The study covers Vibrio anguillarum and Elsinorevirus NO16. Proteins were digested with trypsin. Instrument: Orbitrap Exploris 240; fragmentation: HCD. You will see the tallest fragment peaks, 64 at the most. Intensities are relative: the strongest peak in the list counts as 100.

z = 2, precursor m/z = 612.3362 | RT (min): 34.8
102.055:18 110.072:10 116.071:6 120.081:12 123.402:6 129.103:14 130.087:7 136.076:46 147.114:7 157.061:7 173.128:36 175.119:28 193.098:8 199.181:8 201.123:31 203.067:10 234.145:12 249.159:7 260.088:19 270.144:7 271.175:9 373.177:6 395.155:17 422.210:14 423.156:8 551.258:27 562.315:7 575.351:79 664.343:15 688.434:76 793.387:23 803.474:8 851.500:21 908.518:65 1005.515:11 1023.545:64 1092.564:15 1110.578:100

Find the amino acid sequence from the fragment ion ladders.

Since the precursor at m/z 612.3362 has charge 2+, its neutral mass is 1222.658 Da.

From a start of water plus a proton (19.018), the y ions read from the C-terminal end:
y1 175.119: +156.101 = R
y? 575.351: +400.232 = an unassigned stretch
y? 688.434: +113.083 = L/I
y? 851.500: +163.066 = Y
y? 908.518: +57.018 = G
y? 1023.545: +115.027 = D
y? 1110.578: +87.033 = S
MH+ - last y ion: 113.09 = L/I

Together the steps give LSDGYL<gap 400.232>R, with each open stretch written as its mass. L stands for leucine or isoleucine, which have the same mass.

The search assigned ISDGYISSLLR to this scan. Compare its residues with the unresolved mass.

SSLL accounts for the 400.232 gap (calc. 400.232).
Total: 1222.656 Da calculated, 1222.658 Da from the precursor.

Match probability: 99%
Matched peaks:
136.076,immonium Y
173.128,a2
175.119,y1
201.123,b2
203.067,internal SD
260.088,internal SDG
271.175,y2-NH3
575.351,y5
688.434,y6
851.500,y7
908.518,y8
1023.545,y9
1092.564,y10-H2O
1110.578,y10